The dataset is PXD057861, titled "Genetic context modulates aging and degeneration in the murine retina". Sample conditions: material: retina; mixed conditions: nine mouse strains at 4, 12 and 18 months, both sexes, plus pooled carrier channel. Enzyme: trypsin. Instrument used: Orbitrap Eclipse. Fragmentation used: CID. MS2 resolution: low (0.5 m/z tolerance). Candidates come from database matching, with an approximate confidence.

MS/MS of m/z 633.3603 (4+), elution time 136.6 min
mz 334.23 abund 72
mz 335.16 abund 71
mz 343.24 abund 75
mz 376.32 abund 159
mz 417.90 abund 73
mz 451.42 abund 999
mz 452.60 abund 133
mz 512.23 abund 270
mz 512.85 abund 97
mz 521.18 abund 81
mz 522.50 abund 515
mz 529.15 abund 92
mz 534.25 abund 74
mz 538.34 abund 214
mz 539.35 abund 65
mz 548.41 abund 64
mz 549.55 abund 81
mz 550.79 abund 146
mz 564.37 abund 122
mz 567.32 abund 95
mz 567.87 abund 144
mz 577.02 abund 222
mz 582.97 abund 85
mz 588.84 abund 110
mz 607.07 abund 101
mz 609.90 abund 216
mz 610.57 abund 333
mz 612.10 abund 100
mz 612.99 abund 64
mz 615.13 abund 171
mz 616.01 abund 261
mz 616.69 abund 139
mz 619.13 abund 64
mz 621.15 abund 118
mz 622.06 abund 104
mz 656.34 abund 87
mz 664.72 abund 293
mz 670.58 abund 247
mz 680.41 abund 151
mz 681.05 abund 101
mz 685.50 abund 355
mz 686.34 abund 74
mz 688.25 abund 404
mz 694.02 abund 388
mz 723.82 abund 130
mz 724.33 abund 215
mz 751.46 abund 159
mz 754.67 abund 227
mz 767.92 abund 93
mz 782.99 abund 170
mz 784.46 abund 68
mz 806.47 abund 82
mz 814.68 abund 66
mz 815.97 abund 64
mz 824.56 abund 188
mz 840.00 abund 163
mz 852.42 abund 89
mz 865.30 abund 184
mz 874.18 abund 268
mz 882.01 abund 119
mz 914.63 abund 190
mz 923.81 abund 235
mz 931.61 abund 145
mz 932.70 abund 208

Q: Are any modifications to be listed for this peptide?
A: Yes. Reportable: a TMTpro tag on the N-terminus and a TMTpro tag on K17.

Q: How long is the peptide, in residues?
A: 17 residues.

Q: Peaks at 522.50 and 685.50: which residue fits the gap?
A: Taking the difference yields 163.00, in agreement with tyrosine (Y), residue mass 163.06.

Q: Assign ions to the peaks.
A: y1+ +K[TMTpro] (451.42), y2+ +A (522.50), y3+ +Y (685.50), y3++ (343.24), y4+ +V (784.46), y11++ (754.67), y12++ +G (782.99), y13++ +N (840.00), b3+ +[TMTpro]-FWI (751.46), b4+ +T (852.42), b11++ (767.92), b13++ +LV (874.18), b14++ +V (923.81), a2+ (610.57), b12++ or a4+ (824.56), y1+ isotope (452.60), y3+ isotope (686.34)

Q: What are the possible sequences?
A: [TMTpro]-FWITNGPDADILVVYAK[TMTpro] [firm, 99%]